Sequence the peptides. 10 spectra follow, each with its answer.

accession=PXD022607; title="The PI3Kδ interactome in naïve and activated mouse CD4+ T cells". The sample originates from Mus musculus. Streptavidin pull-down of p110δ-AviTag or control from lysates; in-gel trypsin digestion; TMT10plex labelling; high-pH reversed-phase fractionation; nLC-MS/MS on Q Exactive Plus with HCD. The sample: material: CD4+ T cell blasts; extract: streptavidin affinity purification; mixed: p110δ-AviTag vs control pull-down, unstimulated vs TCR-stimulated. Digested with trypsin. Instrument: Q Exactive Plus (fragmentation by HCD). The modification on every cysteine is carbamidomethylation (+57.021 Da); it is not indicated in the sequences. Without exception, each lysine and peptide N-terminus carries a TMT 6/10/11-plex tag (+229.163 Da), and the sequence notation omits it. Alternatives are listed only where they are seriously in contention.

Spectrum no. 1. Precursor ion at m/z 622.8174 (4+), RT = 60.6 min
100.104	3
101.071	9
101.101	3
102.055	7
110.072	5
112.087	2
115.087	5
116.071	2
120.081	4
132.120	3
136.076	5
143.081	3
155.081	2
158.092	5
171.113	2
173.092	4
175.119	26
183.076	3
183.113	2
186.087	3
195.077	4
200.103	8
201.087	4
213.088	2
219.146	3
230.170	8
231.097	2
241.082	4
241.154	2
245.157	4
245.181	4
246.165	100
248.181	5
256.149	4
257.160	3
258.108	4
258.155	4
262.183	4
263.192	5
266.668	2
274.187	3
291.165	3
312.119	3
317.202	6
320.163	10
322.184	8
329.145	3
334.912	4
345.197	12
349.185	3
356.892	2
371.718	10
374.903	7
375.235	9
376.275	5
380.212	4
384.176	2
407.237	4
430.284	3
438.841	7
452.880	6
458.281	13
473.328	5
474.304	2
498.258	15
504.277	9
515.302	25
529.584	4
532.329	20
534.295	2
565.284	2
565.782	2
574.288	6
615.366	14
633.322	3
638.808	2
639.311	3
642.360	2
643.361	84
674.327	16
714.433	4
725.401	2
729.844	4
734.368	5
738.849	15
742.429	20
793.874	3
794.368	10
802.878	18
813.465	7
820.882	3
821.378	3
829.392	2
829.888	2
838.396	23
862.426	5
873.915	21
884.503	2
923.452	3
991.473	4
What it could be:
#1 DLGQVAAQEAEREGATEETVR (99%)
Chemical formula: C99[13C]4H171N30[15N]O40
Monoisotopic mass: 2487.2404 Da
Precursor mass error: +0.0 ppm
From protein: Methylthioribose-1-phosphate isomerase (Mri1, Q9CQT1)
Peak identities: 643.361 (b4+) | 175.119 (y1+) | 515.302 (b3+) | 838.396 (y15++) | 873.915 (y16++) | 742.429 (b5+) | 802.878 (y14++) | 674.327 (y12++) | 738.849 (y13++) | 615.366 (a4+) | 458.281 (b2+) | 345.197 (b1+) | 794.368 (y14-NH3++) | 101.071 (Imm-Q) | 504.277 (y4+) | 375.235 (y3+) | 230.170 (intact tag) | 200.103 (int(AQ)) | 813.465 (b6+) | 102.055 (Imm-E) | 317.202 (a1+) | 574.288 (y10++) | 862.426 (y8+) | 158.092 (y1-NH3+) | 734.368 (y6+) | 115.087 (int(AA-CO)) | 991.473 (y9+) | 714.433 (a5+) | 729.844 (y13-H2O++) | 201.087 (int(EA)) | 173.092 (int(AT)) | 258.108 (int(QE)) | 923.452 (y17++) | 793.874 (y14-H2O++) | 183.076 (int(EA-H2O)) | 274.187 (y2+) | 143.081 (int(AA)) | 639.311 (y11++ isotope) | 430.284 (a2+) | 633.322 (y5+) | 329.145 (int(AQE)) | 257.160 (y2-NH3+) | 186.087 (int(GQ)) | 829.888 (y15-NH3++) | 231.097 (int(TE)) | 213.088 (int(TE-H2O)) | 884.503 (b7+) | 565.782 (y10-H2O++ isotope) | 171.113 (int(LG)) | 112.087 (Imm-R-NH3) | 155.081 (int(AT-H2O)) | 725.401 (b5-NH3+) | 829.392 (y15-H2O++) | 638.808 (y11++) | 565.284 (y10-H2O++)

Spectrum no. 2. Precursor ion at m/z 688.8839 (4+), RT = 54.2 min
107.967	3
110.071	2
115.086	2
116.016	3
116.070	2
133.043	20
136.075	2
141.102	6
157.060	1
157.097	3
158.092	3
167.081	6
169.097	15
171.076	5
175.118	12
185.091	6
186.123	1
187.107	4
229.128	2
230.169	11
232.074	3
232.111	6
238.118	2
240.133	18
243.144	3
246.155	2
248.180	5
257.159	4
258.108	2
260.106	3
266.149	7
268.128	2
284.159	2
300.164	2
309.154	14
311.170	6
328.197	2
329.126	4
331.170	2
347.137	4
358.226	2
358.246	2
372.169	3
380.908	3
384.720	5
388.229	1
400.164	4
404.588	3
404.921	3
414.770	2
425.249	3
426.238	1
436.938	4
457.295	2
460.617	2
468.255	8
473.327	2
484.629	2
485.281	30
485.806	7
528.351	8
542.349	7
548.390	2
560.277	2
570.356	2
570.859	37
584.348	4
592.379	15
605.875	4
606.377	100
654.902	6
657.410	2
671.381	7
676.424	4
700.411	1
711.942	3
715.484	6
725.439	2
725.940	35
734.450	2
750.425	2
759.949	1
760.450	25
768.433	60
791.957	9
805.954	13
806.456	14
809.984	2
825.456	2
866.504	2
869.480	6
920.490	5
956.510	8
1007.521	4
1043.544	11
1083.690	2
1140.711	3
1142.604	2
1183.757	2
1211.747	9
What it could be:
#1 QKPTGIGAPAACVSSTPSVPAAAR (99%)
Chemical formula: C113[13C]8H204N32[15N]2O36S
Monoisotopic mass: 2751.5107 Da
Precursor mass error: -1.5 ppm
From protein: Symplekin (Sympk, Q80X82)
Peak identities: 606.377 (b8++) | 768.433 (y8+) | 570.859 (b7++) | 725.940 (b11++) | 485.281 (y5+) | 133.043 (Imm-C(cam)) | 240.133 (int(APA)) | 169.097 (int(AP)) | 806.456 (b12++ isotope) | 805.954 (b12++) | 175.118 (y1+) | 230.169 (intact tag) | 1043.544 (y11+) | 1211.747 (b8+) | 468.255 (y5-NH3+) | 956.510 (y10+) | 542.349 (b6++) | 671.381 (y7+) | 266.149 (int(PSV-H2O)) | 485.806 (b5++) | 141.102 (int(AP-CO)) | 167.081 (int(PS-H2O)) | 185.091 (int(PS)) | 311.170 (int(APAA)) | 654.902 (b9++) | 715.484 (b2+) | 869.480 (y9+) | 232.111 (int(CV-CO)) | 384.720 (y8++) | 329.126 (int(CVS-H2O)) | 584.348 (y6+) | 187.107 (int(VS)) | 400.164 (int(PAAC)) | 347.137 (int(CVS)) | 1140.711 (b7+) | 243.144 (y5++) | 158.092 (y1-NH3+) | 260.106 (int(CV)) | 232.074 (int(AC)) | 157.097 (int(PS-CO)) | 284.159 (int(PSV)) | 1183.757 (a8+) | 358.226 (b1+) | 300.164 (y3-NH3+) | 358.246 (b2++) | 246.155 (y2+) | 1083.690 (b6+) | 1142.604 (y12+) | 457.295 (b4++) | 229.128 (y2-NH3+) | 750.425 (y8-H2O+) | 388.229 (y4+) | 426.238 (y9-H2O++)

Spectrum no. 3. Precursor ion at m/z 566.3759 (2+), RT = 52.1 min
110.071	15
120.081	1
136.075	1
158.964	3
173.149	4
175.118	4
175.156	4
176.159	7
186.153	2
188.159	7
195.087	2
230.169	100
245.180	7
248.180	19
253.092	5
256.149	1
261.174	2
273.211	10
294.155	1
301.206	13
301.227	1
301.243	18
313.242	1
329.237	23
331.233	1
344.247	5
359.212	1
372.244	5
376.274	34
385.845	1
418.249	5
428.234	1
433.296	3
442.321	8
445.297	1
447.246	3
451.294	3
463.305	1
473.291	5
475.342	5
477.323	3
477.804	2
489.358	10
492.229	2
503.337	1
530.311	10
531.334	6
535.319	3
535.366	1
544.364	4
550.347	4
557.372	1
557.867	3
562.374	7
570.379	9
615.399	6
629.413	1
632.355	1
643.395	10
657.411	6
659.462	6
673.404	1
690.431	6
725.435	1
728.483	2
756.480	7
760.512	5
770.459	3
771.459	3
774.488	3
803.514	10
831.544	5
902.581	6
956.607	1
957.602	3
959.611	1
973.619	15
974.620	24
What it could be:
#1 AATGILK (98%)
Chemical formula: C46[13C]8H96N10[15N]2O13
Monoisotopic mass: 1130.7429 Da
Precursor mass error: -5.0 ppm
From protein: DIS3-like exonuclease 2 (Dis3l2, Q8CI75)
Peak identities: 230.169 (intact tag) | 376.274 (y1+) | 301.206 (b1+) | 643.395 (b5+) | 273.211 (a1+) | 489.358 (y2+) | 530.311 (b4+) | 756.480 (b6+) | 659.462 (y4+) | 615.399 (a5+) | 473.291 (b3+) | 372.244 (b2+) | 344.247 (a2+) | 831.544 (y6+) | 760.512 (y5+) | 557.867 (precursor-NH3++) | 728.483 (a6+) | 557.372 (precursor-H2O++) | 445.297 (a3+)

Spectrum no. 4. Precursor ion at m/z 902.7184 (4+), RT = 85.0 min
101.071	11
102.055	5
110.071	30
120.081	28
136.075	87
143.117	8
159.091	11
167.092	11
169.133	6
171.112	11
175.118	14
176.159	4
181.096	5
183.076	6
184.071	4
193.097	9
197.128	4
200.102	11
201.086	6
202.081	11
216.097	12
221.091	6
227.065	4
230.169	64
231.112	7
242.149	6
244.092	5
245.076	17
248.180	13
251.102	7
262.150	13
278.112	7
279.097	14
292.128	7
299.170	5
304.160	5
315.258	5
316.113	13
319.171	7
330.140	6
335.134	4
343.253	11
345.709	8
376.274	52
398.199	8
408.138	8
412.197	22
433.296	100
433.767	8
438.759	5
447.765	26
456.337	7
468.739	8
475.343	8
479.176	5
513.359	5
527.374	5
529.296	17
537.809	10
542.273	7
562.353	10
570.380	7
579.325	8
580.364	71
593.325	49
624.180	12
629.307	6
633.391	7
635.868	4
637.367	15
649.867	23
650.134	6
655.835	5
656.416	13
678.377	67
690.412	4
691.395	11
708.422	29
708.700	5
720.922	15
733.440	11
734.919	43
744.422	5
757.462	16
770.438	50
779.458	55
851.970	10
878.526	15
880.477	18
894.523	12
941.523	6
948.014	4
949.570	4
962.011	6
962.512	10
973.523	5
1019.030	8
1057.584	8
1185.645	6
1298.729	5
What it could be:
#1 LLAETHYQLGLAYGYNSQYDEAVAQFGK (99%)
Chemical formula: C160[13C]8H249N37[15N]2O49
Monoisotopic mass: 3606.8400 Da
Precursor mass error: +1.2 ppm
From protein: Nuclear autoantigenic sperm protein (Nasp, Q99MD9)
Peak identities: 433.296 (y2+) | 136.075 (Imm-Y) | 580.364 (y3+) | 678.377 (b10++) | 230.169 (intact tag) | 779.458 (y5+) | 376.274 (y1+) | 770.438 (b12++) | 593.325 (b8++) | 734.919 (b11++) | 110.071 (Imm-H) | 708.422 (y4+) | 120.081 (Imm-F) | 447.765 (b6++) | 649.867 (b9++) | 880.477 (b14++) | 529.296 (b7++) | 245.076 (int(DE)) | 757.462 (b5+) | 878.526 (y6+) | 279.097 (int(YD)) | 656.416 (b4+) | 316.113 (int(DEA)) | 894.523 (b6+) | 216.097 (int(SQ)) | 343.253 (b1+) | 691.395 (y4-NH3+) | 101.071 (Imm-Q) | 202.081 (int(NS)) | 200.102 (int(AQ)) | 171.112 (int(LG)) | 851.970 (b13++) | 962.512 (b15++ isotope) | 562.353 (y3-H2O+) | 193.097 (int(YG-CO)) | 1057.584 (b7+) | 143.117 (int(LG-CO)) | 1019.030 (b16++) | 408.138 (int(YDE)) | 292.128 (int(YQ)) | 278.112 (int(YN)) | 542.273 (int(HYQL)) | 456.337 (b2+) | 251.102 (int(YD-CO)) | 242.149 (int(QL)) | 221.091 (int(YG)) | 1185.645 (b8+) | 962.011 (b15++) | 183.076 (int(AE-H2O)) | 330.140 (int(NSQ)) | 201.086 (int(AE)) | 102.055 (Imm-E) | 315.258 (a1+) | 299.170 (int(QLG)) | 479.176 (int(YDEA)) | 527.374 (b3+) | 438.759 (b6-H2O++) | 1298.729 (b9+) | 949.570 (y7+) | 227.065 (int(DE-H2O)) | 690.412 (y4-H2O+) | 335.134 (int(GYN)) | 184.071 (int(NS-H2O))

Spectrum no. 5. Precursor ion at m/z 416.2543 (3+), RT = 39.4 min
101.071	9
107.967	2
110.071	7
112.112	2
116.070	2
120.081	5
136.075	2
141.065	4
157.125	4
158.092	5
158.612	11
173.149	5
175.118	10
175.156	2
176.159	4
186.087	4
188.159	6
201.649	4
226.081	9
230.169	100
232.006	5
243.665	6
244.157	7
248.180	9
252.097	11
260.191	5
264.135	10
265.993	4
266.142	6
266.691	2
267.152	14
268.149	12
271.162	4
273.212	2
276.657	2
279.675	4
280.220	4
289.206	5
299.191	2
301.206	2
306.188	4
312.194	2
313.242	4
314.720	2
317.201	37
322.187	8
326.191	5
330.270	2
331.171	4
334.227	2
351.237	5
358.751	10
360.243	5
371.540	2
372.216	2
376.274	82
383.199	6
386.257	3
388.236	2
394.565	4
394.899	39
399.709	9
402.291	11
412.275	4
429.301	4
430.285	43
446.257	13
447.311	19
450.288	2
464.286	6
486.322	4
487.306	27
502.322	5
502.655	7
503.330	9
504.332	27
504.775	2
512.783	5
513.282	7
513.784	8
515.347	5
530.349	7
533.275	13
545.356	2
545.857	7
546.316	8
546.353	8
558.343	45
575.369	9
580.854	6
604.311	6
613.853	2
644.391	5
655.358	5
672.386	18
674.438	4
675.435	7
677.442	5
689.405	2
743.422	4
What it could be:
#1 SLQNAQK (99%)
Chemical formula: C48[13C]8H97N13[15N]2O16
Monoisotopic mass: 1245.7447 Da
Precursor mass error: -2.9 ppm
From protein: Structural maintenance of chromosomes protein 1A (Smc1a, Q9CU62)
Peak identities: 230.169 (intact tag) | 376.274 (y1+) | 558.343 (b3+) | 430.285 (b2+) | 317.201 (b1+) | 504.332 (y2+) | 487.306 (y2-NH3+) | 672.386 (b4+) | 402.291 (a2+) | 101.071 (Imm-Q) | 575.369 (y3+) | 244.157 (y2-NH3++) | 530.349 (a3+) | 289.206 (a1+) | 644.391 (a4+) | 655.358 (b4-NH3+) | 279.675 (y3-NH3++) | 486.322 (y2-H2O+) | 743.422 (b5+) | 412.275 (b2-H2O+) | 689.405 (y4+)

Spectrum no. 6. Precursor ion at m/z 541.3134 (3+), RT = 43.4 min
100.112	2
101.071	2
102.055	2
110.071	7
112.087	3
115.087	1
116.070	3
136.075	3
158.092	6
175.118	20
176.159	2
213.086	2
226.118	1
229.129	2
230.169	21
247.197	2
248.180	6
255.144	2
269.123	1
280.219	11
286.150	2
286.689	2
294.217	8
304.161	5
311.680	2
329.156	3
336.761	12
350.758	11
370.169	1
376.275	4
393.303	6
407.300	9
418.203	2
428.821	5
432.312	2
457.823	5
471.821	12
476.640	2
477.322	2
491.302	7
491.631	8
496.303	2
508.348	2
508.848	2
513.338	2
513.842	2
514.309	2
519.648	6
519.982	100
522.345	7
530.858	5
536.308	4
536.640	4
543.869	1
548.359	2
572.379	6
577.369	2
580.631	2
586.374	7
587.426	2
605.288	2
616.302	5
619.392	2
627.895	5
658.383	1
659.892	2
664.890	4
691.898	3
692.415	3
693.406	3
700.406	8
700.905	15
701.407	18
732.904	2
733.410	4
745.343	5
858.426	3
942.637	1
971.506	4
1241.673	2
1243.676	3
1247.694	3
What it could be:
#1 KLIETQM(ox)ER (99%)
Chemical formula: C64[13C]8H126N16[15N]2O21S
Monoisotopic mass: 1620.9275 Da
Precursor mass error: -5.6 ppm
From protein: CCR4-NOT transcription complex subunit 3 (Cnot3, Q8K0V4)
Peak identities: 519.982 (precursor-CH4SO+++) | 230.169 (intact tag) | 175.118 (y1+) | 471.821 (b4++) | 350.758 (b2++) | 407.300 (b3++) | 294.217 (b1++) | 586.374 (b6++) | 522.345 (b5++) | 158.092 (y1-NH3+) | 745.343 (y6-CH4SO+) | 616.302 (y5-CH4SO+) | 304.161 (y2+) | 971.506 (y8-CH4SO+) | 112.087 (Imm-R-NH3) | 858.426 (y7-CH4SO+) | 102.055 (Imm-E) | 101.071 (Imm-Q) | 587.426 (b1+) | 577.369 (b6-H2O++) | 659.892 (b7++) | 286.150 (y2-H2O+) | 513.338 (b5-H2O++) | 942.637 (b4+)

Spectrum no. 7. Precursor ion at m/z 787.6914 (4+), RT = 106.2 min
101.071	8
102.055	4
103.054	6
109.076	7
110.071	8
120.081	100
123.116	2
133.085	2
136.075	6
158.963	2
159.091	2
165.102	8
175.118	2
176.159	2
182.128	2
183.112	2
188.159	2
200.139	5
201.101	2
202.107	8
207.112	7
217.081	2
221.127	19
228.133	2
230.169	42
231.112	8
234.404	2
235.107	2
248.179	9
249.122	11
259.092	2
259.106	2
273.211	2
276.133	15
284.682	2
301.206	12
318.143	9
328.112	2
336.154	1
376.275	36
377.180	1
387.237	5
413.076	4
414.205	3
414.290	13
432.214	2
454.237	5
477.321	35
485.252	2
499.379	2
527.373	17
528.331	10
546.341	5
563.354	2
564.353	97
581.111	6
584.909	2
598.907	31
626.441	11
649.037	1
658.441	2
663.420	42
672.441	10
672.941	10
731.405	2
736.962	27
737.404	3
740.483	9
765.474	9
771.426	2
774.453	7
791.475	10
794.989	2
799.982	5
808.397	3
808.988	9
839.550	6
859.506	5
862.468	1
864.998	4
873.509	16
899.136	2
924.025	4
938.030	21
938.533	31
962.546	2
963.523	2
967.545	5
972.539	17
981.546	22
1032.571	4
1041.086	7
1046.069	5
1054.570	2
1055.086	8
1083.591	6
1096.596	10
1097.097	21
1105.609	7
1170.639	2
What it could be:
#1 ALLVNVKFEGSEESFTFQVSTK (99%)
Chemical formula: C136[13C]12H234N29[15N]3O42
Monoisotopic mass: 3146.7472 Da
Precursor mass error: -3.4 ppm
Peak identities: 120.081 (Imm-F) | 564.353 (y3+) | 230.169 (intact tag) | 663.420 (y4+) | 376.275 (y1+) | 477.321 (y2+) | 598.907 (b7++) | 938.533 (b13++ isotope) | 736.962 (b9++) | 981.546 (b14++) | 938.030 (b13++) | 1097.097 (b16-NH3++) | 221.127 (int(FT-CO)) | 972.539 (b14-H2O++) | 527.373 (b3+) | 873.509 (b12++) | 276.133 (int(FQ)) | 414.290 (b2+) | 301.206 (b1+) | 249.122 (int(FT)) | 626.441 (b4+) | 791.475 (y5+) | 672.941 (b8++ isotope) | 672.441 (b8++) | 1096.596 (b16-H2O++) | 765.474 (b10++) | 740.483 (b5+) | 318.143 (int(SFT-H2O)) | 808.988 (b11++) | 1055.086 (b15++) | 231.112 (int(FT-H2O)) | 101.071 (Imm-Q) | 207.112 (int(SF-CO)) | 1105.609 (b16++) | 774.453 (y5-NH3+) | 839.550 (b6+) | 387.237 (y5-H2O++) | 546.341 (y3-H2O+) | 200.139 (int(QV-CO)) | 799.982 (b11-H2O++) | 1046.069 (b15-H2O++) | 102.055 (Imm-E) | 864.998 (b12-NH3++) | 235.107 (int(SF)) | 499.379 (a3+) | 273.211 (a1+) | 217.081 (int(SE)) | 259.092 (int(EE)) | 228.133 (int(QV)) | 336.154 (int(SFT)) | 377.180 (int(TFQ))

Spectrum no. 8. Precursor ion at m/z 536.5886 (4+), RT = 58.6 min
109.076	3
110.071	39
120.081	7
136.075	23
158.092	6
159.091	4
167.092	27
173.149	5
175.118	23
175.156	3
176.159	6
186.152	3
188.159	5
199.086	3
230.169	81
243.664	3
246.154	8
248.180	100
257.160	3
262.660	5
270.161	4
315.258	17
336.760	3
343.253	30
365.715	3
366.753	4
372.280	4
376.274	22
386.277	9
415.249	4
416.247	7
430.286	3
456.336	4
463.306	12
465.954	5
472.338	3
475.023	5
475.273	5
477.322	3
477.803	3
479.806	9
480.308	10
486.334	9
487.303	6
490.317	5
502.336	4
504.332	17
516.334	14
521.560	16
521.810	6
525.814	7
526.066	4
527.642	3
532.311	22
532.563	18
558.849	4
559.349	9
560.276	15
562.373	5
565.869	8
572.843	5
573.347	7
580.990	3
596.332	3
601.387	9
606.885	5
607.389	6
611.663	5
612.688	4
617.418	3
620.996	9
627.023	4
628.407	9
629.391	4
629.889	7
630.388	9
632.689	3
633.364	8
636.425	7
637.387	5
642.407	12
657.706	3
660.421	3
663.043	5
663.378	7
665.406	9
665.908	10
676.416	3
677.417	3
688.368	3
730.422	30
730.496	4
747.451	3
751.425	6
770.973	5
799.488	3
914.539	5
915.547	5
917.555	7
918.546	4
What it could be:
#1 IITGKPSGAISGVQK (99%)
Chemical formula: C88[13C]12H174N21[15N]3O26
Monoisotopic mass: 2142.3345 Da
Precursor mass error: -4.3 ppm
From protein: Serine/threonine-protein kinase TBK1 (Tbk1, Q9WUN2)
Peak identities: 230.169 (intact tag) | 343.253 (b1+) | 730.422 (y5-NH3+) | 376.274 (y1+) | 315.258 (a1+) | 504.332 (y2+) | 642.407 (b9++) | 486.334 (b5++) | 607.389 (b8++ isotope) | 487.303 (y2-NH3+) | 915.547 (y7-NH3+ isotope) | 606.885 (b8++) | 770.973 (b12++) | 914.539 (y7-NH3+) | 456.336 (b2+) | 365.715 (y5-NH3++) | 660.421 (y4+) | 747.451 (y5+)

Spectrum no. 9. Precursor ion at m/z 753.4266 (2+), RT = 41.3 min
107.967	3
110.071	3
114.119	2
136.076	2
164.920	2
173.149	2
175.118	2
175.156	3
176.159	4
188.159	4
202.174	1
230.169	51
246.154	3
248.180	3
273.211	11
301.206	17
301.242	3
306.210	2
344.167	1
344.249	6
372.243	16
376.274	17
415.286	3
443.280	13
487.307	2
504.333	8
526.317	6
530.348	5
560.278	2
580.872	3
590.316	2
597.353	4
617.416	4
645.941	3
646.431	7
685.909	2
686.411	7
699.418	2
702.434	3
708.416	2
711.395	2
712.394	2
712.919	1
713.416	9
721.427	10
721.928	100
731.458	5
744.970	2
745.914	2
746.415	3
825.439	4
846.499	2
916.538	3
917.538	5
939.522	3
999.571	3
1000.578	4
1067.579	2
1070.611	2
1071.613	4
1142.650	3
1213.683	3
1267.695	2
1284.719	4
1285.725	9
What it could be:
#1 AAAM(ox)ANNLQK (99%)
Chemical formula: C58[13C]8H114N16[15N]2O19S
Monoisotopic mass: 1504.8437 Da
Precursor mass error: -3.4 ppm
From protein: RNA-binding protein 39 (Rbm39, Q8VH51)
Peak identities: 230.169 (intact tag) | 376.274 (y1+) | 301.206 (b1+) | 372.243 (b2+) | 443.280 (b3+) | 273.211 (a1+) | 721.427 (precursor-CH4SO++) | 504.333 (y2+) | 344.249 (a2+) | 526.317 (b4-CH4SO+) | 731.458 (y4+) | 617.416 (y3+) | 825.439 (b7-CH4SO+) | 597.353 (b5-CH4SO+) | 415.286 (a3+) | 916.538 (y6+) | 999.571 (y7-CH4SO+) | 1070.611 (y8-CH4SO+) | 590.316 (b4+) | 711.395 (b6-CH4SO+) | 487.307 (y2-NH3+)

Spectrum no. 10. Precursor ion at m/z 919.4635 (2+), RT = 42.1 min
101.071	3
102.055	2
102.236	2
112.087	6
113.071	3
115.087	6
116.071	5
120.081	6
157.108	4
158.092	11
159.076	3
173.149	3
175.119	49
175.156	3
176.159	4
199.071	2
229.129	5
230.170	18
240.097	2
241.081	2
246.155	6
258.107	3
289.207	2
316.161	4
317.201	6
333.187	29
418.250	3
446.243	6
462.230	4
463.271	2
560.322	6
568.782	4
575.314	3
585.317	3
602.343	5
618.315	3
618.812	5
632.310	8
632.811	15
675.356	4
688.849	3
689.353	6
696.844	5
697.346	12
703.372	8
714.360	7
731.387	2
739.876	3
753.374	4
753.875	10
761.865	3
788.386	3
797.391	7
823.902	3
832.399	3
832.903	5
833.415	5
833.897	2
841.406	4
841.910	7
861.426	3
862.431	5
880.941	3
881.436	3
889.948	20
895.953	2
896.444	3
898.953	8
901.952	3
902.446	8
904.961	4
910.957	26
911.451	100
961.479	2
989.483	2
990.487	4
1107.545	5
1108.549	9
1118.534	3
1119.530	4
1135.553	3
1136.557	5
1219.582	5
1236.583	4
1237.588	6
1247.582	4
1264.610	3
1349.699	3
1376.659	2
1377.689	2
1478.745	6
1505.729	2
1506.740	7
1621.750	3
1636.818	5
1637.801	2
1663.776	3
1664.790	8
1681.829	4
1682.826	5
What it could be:
#1 SEREFQEQLESAR (99%)
Chemical formula: C74[13C]4H125N22[15N]O28
Monoisotopic mass: 1836.9169 Da
Precursor mass error: -2.4 ppm
From protein: Methylcrotonoyl-CoA carboxylase subunit alpha, mitochondrial (Mccc1, Q99MR8)
Peak identities: 175.119 (y1+) | 333.187 (y3+) | 910.957 (precursor-NH3++) | 230.170 (intact tag) | 158.092 (y1-NH3+) | 703.372 (y6+) | 632.310 (b8++) | 714.360 (b4-NH3+) | 446.243 (b2+) | 112.087 (Imm-R-NH3) | 317.201 (b1+) | 246.155 (y2+) | 120.081 (Imm-F) | 696.844 (y11++) | 1107.545 (y9+) | 229.129 (y2-NH3+) | 602.343 (b3+) | 316.161 (y3-NH3+) | 157.108 (y1-H2O+) | 1119.530 (b7-NH3+ isotope) | 753.374 (b10++) | 462.230 (y4+) | 1236.583 (y10+) | 823.902 (b12-NH3++) | 1118.534 (b7-NH3+) | 861.426 (b5-NH3+) | 1135.553 (b7+) | 101.071 (Imm-Q) | 688.849 (b9++) | 585.317 (b3-NH3+) | 575.314 (y5+) | 418.250 (a2+) | 289.207 (a1+) | 102.055 (Imm-E) | 1505.729 (b10+) | 731.387 (b4+) | 989.483 (b6-NH3+)